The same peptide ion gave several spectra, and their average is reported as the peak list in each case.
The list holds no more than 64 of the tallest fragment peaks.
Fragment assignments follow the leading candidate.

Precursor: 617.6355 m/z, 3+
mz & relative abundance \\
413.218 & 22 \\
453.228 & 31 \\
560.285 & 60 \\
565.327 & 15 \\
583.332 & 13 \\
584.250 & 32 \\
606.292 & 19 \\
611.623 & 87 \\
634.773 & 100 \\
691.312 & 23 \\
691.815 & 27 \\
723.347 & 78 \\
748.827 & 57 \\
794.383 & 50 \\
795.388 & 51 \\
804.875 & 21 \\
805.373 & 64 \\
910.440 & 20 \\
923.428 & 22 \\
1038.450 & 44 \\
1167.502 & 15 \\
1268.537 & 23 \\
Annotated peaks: 413.218 -> y3, 453.228 -> b4-NH3, 560.285 -> y4, 565.327 -> b5-H2O, 583.332 -> b5, 584.250 -> y9++, 611.623 -> p-H2O+++, 634.773 -> y10++, 691.312 -> y11++, 691.815 -> y11++ iso1, 723.347 -> y5, 748.827 -> y12++, 794.383 -> y6, 795.388 -> y6 iso1, 805.373 -> y13++, 910.440 -> b8-H2O, 923.428 -> y7, 1038.450 -> y8, 1167.502 -> y9, 1268.537 -> y10
Suggested sequence: QLLDITEDEAYFHTR
Probability: 0.99
Lower-ranked matches: none
Modified residues: none; Molecular formula: C82H123N21O28; Residues whose order the peaks leave open: Q1-L2, H13-R15

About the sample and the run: Organism: Zea mays. Fragmentation was carried out by CID.